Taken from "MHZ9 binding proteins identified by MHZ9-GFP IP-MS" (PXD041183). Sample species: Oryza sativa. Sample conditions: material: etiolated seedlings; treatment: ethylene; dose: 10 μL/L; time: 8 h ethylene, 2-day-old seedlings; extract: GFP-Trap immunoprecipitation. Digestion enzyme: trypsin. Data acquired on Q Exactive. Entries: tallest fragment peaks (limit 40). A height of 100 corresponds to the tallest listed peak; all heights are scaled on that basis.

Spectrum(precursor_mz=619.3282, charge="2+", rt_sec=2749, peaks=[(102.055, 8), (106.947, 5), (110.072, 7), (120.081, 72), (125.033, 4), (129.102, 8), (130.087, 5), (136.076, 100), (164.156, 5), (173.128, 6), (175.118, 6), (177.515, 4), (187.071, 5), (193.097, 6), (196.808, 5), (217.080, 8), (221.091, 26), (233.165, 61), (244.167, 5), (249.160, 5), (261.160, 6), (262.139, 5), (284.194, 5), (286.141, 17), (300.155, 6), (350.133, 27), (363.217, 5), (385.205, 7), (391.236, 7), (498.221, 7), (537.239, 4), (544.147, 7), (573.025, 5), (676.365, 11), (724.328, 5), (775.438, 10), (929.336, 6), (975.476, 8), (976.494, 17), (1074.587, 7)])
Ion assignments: 391.236 = y3, 676.365 = y6, 775.438 = y7, 1074.587 = y10, 221.091 = b2, 350.133 = b3, 129.102 = y1-H2O, 130.087 = y1-NH3, 193.097 = a2, 284.194 = int AVI, 286.141 = int VDA, 300.155 = int GEI, 385.205 = int VDAV, 102.055 = imm(E), 136.076 = imm(Y)
Shortlist:
- YGEIVDAVIMK | very strong
Modifications: none; Molecular formula: C56H92N12O17S; Theoretical neutral mass: 1236.6424 Da; Share of listed intensity explained: 48%; Bond coverage: 6 of 10; Neutral mass: 1236.642 Da; Order not fixed by the main ion series: D6-V8, I9-K11